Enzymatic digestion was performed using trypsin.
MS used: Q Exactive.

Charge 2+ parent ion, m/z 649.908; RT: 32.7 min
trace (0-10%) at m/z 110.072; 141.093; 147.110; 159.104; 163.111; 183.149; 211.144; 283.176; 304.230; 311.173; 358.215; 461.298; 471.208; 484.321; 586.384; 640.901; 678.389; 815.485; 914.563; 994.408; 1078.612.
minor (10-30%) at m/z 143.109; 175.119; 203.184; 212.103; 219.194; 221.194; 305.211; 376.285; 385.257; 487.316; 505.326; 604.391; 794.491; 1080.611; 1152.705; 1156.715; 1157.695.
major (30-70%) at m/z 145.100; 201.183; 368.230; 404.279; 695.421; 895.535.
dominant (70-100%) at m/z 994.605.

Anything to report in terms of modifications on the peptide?
Yes, the peptide bears an iTRAQ 8-plex tag on the N-terminus.

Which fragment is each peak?
175.12 [y1]; 385.26 [y3]; 484.32 [y4]; 695.42 [y6]; 794.49 [y7]; 895.54 [y8]; 404.28 [b1]; 505.33 [b2]; 604.39 [b3]; 815.49 [b5]; 914.56 [b6]; 368.23 [y3-NH3]; 678.39 [y6-NH3]; 487.32 [b2-H2O]; 586.38 [b3-H2O]; 994.61 [b7-NH3]; 376.29 [a1]; 640.90 [precursor-H2O^2+]; 183.15 [int PI-CO]; 211.14 [int PI]; 212.10 [int PN]; 311.17 [int VPN]; 305.21 [whole tag]

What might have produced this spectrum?
(+304.21)-VTVPNVPIR
Reliability: 0.99